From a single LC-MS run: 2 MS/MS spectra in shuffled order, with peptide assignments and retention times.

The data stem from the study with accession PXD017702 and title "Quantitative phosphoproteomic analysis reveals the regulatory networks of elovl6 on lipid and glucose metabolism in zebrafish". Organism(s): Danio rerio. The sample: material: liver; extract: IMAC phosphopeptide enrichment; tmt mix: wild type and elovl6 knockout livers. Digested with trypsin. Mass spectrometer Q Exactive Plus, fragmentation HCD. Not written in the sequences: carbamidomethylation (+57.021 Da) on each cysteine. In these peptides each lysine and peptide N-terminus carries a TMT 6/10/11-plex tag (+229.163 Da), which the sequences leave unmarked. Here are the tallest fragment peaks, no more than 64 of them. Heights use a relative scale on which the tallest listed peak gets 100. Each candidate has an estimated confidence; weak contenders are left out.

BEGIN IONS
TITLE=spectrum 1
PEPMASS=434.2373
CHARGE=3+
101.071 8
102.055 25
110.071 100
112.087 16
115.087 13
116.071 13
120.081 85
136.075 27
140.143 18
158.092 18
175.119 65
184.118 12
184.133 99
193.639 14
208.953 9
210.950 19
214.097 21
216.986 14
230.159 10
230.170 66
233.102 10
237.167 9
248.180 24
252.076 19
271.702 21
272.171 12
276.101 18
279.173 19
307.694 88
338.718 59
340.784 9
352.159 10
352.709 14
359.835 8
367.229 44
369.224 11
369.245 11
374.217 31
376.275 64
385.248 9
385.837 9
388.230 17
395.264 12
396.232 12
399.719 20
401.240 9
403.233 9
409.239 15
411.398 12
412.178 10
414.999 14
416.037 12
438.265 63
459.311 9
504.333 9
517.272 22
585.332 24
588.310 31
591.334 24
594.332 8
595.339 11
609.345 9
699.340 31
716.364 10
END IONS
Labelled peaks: y1 +R = 175.119, y3 +VN = 388.230, y4 +E = 517.272, y5 +A = 588.310, y6 +Q = 716.364, b1 +H = 367.229, b1++ = 184.118, b2 +A = 438.265, b3 +F = 585.332, y1-NH3 = 158.092, y6-NH3 = 699.340, immonium Q = 101.071, immonium E = 102.055, immonium H = 110.071, immonium R-NH3 = 112.087, immonium F = 120.081, intact tag = 230.170
First choice: HAFQAEVNR
Assignment confidence: 99%
Recorded at 16.9 min

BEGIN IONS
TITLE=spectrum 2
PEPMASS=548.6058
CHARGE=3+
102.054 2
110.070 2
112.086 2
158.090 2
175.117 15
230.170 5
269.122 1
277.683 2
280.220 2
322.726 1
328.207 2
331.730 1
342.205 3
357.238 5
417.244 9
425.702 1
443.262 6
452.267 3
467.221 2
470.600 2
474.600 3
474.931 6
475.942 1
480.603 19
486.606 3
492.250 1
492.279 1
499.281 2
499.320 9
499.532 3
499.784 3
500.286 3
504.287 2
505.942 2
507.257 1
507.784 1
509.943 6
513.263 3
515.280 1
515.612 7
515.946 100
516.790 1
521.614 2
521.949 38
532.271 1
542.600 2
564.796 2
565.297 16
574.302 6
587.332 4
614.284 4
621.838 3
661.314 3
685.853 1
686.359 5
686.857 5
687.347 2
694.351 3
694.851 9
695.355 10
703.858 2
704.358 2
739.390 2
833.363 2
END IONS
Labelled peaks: y1 +R = 175.117, y3 +LE = 417.244, y4 +D = 532.271, y5 +E = 661.314, y7 +GD = 833.363, b2++ +KG = 322.726, b5++ +S(+79.97)GD = 492.250, b7++ +ED = 614.284, y1-NH3 = 158.090, b3-H3PO4++ = 357.238, b5-H3PO4++ = 443.262, b6-H3PO4++ = 507.784, b7-H3PO4++ = 565.297, b8-H3PO4++ = 621.838, b9-H3PO4++ = 686.359, p-H3PO4+++ = 515.946, p-H2O+++ = 542.600, immonium E = 102.054, immonium R-NH3 = 112.086, intact tag = 230.170, b9-H3PO4++ 13C = 686.857
First choice: KGS(+79.97)GDEDLER
Assignment confidence: 99%
Recorded at 18.5 min